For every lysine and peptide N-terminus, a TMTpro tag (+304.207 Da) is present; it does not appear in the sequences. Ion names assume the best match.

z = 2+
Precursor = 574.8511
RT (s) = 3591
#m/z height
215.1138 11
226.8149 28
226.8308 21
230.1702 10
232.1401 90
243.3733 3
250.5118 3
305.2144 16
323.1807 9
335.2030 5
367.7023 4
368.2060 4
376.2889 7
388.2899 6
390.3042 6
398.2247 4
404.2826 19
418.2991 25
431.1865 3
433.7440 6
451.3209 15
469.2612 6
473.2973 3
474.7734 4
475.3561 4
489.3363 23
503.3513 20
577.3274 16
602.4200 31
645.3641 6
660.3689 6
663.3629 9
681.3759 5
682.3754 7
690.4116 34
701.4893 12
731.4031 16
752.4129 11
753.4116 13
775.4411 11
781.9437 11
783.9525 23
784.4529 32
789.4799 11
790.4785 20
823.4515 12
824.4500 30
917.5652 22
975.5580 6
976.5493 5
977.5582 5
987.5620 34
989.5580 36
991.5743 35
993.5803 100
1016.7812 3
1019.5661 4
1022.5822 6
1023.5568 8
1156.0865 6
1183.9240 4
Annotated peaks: y2-NH3 = 215.1138 | y2 = 232.1401 | tag ion = 305.2144 | a1 = 390.3042 | b1 = 418.2991 | y4-NH3 = 431.1865 | b2 = 489.3363 | b3 = 602.4200 | y6 = 660.3689 | b4 = 701.4893 | y7 = 731.4031 | b6 = 917.5652
Candidate peptides:
* IALVTDGR: 95%
PTMs: only the fixed ones; Calculated monoisotopic mass: 1147.6886 Da; Error: -0.8 ppm; Bond coverage: 5 of 7; Precursor neutral mass: 1147.688 Da

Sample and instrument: Proteins were digested with trypsin. Spectra from Orbitrap Fusion Lumos.